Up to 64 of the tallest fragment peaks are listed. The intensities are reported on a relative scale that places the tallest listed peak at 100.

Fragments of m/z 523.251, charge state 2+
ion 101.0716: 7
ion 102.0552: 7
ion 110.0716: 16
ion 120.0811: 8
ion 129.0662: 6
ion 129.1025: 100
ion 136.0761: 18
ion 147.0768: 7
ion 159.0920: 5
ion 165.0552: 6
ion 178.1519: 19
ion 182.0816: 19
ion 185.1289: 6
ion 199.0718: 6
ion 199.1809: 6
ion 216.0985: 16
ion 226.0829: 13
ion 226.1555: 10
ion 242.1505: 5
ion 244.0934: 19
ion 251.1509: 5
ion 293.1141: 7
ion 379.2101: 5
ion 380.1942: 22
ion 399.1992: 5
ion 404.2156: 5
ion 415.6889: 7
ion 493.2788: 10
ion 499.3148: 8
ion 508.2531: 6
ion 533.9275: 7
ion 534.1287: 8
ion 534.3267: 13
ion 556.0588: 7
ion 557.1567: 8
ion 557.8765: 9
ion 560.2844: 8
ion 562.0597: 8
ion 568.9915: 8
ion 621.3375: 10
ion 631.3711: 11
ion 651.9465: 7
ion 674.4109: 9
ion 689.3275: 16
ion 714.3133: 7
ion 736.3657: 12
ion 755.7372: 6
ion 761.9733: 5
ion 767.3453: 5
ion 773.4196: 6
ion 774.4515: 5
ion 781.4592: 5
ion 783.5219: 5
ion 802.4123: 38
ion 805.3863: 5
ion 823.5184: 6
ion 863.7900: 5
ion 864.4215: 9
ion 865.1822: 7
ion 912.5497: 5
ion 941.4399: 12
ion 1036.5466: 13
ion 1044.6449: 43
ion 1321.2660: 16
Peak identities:
m/z 182.0816: y1
m/z 560.2844: y4
m/z 689.3275: y5
m/z 802.4123: y6
m/z 244.0934: b2
m/z 736.3657: b6
m/z 864.4215: b7
m/z 293.1141: y2-NH3
m/z 226.0829: b2-H2O
m/z 216.0985: a2
m/z 379.2101: HLQ internal
m/z 380.1942: LEH internal
m/z 493.2788: LEHL internal
m/z 508.2531: EHLQ internal
m/z 101.0716: imm(Q)
m/z 102.0552: imm(E)
m/z 110.0716: imm(H)
m/z 136.0761: imm(Y)
Peptide call: NELEHLQY (confident)
PTMs: none
Molecular formula: C46H68N12O16
Explained intensity: 34%
Backbone bonds with an ion: 5 of 7
From protein: BBSome complex member BBS7 (BBS7, Q8IWZ6)
Species: Homo sapiens
Precursor neutral mass: 1044.487 Da
Residues whose order the peaks leave open: N1-E2, H5-L6

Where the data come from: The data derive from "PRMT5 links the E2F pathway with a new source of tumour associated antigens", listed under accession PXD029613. Organism(s): Homo sapiens. The sample: strain: HCT116; material: colon cancer cells. The peptides under study were measured in the absence of a protease digestion step. These spectra were measured on Orbitrap Fusion Lumos.